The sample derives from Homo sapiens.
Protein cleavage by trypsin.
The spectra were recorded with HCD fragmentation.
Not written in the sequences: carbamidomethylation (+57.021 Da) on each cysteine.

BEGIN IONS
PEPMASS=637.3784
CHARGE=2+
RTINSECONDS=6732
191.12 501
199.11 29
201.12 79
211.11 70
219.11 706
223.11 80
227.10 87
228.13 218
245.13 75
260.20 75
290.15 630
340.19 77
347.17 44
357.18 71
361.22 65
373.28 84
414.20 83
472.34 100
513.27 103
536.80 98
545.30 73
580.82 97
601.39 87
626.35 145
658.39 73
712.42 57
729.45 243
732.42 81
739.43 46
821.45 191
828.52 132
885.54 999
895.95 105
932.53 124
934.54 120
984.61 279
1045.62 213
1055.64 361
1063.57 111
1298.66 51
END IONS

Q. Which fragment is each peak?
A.
260.20 y2 +LK
373.28 y3 +L
472.34 y4 +V
601.39 y5 +Q(+0.98)
729.45 y6 +Q
828.52 y7 +V
885.54 y8 +G
984.61 y9 +V
1055.64 y10 +A
219.11 b2 +AF
290.15 b3 +A
545.30 b6 +VGV
712.42 y6-NH3
191.12 a2
228.13 internal VQ
357.18 internal VQQ(+0.98)
414.20 internal GVQQ(+0.98)

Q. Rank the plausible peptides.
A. AFAVGVQQ(+0.98)VLLK (secure, 98%)

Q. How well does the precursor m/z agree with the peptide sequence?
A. The theoretical value, m/z 637.3794, yields a relative error of -1.5 ppm.